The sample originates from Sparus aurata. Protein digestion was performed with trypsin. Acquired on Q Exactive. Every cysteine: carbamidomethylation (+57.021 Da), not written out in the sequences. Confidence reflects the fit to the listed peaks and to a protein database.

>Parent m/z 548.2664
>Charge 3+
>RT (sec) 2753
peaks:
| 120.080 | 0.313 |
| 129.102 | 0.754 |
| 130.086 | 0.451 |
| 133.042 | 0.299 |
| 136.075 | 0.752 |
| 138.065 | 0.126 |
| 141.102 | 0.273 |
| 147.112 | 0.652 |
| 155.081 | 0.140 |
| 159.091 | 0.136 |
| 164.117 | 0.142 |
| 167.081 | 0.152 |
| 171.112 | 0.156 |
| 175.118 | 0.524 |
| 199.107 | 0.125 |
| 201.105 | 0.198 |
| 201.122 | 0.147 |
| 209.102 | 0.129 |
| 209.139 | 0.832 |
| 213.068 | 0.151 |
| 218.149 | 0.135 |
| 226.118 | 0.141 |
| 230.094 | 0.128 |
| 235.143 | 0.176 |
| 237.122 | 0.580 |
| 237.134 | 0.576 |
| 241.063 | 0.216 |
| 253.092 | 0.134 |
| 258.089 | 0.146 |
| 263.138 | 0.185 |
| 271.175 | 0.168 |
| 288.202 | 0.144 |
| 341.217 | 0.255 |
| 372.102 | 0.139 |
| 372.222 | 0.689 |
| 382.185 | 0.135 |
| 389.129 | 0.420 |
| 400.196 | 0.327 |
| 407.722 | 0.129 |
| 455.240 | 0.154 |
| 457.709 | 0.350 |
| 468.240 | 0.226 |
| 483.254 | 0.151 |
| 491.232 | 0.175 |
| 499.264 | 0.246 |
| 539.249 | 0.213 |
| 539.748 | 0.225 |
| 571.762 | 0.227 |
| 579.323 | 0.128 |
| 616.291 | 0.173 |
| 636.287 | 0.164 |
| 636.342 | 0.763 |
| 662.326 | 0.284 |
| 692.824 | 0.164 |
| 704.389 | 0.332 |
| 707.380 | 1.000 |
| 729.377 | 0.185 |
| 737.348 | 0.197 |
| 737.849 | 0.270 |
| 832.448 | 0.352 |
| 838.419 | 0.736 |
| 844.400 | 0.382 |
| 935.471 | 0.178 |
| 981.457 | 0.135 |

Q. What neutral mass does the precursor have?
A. Evaluating 3 × (m/z − 1.00728) gives 1641.777 Da.

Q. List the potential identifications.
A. HVYVYHDLDEPGAK
Est. probability: 0.99

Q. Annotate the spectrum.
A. y1 147.112, y2 218.149, y4 372.222, y6 616.291, y7 729.377, y8 844.400, y9 981.457, y9 2+ 491.232, b2 237.134, b3 400.196, b4 499.264, b5 662.326, b7 2+ 457.709, b9 2+ 571.762, b10 2+ 636.287, y1-H2O 129.102, y1-NH3 130.086, y2-NH3 201.122, y5-H2O 483.254, b3-H2O 382.185, a2 209.139, internal PGA 226.118, imm Y 136.075